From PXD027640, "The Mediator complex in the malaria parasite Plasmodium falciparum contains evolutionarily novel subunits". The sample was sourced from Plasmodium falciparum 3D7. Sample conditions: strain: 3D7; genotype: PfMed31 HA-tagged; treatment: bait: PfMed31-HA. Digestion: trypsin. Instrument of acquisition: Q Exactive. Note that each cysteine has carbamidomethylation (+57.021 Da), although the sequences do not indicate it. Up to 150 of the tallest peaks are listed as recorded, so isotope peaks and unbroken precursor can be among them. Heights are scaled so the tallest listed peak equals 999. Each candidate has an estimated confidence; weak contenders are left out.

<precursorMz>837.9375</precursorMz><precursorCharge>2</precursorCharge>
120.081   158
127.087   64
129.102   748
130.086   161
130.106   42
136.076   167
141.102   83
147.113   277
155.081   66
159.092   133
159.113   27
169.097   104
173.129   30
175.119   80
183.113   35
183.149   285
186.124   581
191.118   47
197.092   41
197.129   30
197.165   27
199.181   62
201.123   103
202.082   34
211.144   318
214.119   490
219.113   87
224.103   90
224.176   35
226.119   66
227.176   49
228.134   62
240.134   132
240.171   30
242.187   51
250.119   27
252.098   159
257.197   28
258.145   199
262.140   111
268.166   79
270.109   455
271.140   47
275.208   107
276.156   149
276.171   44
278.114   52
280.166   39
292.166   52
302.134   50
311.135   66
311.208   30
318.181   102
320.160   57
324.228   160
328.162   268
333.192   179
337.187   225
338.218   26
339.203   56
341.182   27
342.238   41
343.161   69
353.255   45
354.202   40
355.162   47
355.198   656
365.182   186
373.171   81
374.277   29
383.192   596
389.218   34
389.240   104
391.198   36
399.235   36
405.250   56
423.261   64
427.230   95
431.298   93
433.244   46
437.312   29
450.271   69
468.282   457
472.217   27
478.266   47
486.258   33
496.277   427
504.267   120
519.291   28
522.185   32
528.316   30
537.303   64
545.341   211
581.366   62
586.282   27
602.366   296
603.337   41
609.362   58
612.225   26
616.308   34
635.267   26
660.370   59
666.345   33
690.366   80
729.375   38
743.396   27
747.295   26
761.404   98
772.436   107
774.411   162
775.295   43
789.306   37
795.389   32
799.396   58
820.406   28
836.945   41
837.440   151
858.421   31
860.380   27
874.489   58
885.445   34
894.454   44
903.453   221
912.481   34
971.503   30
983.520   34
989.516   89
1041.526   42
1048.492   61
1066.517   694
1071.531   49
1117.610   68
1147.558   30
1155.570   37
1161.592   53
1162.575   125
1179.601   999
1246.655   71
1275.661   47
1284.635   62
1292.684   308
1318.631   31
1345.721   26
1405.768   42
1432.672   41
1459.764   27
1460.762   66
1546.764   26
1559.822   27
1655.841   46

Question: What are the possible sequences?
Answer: N(deam)GPLIIYENDNGVKK
Certainty: confident

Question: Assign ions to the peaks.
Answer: 129.102 is y1-H2O | 130.086 is y1-NH3 | 130.106 is y1-H2O 13C | 136.076 is imm. Y | 147.113 is y1 | 252.098 is b3-H2O | 257.197 is y2-H2O | 268.166 is int(GPL) | 270.109 is b3 | 271.140 is int(NGV) | 275.208 is y2 | 324.228 is int(PLI) | 355.198 is a4 | 365.182 is b4-H2O | 374.277 is y3 | 383.192 is b4 | 399.235 is int(NGVK) | 431.298 is y4 | 437.312 is int(PLII) | 468.282 is a5 | 478.266 is b5-H2O | 496.277 is b5 | 522.185 is int(YEND) | 528.316 is y5-NH3 | 545.341 is y5 | 581.366 is a6 | 609.362 is b6 | 660.370 is y6 | 743.396 is y13-NH3^2 | 774.411 is y7 | 885.445 is y8-H2O | 903.453 is y8 | 1066.517 is y9 | 1161.592 is y10-H2O | 1162.575 is y10-NH3 | 1179.601 is y10 | 1275.661 is y11-NH3 | 1292.684 is y11 | 1405.768 is y12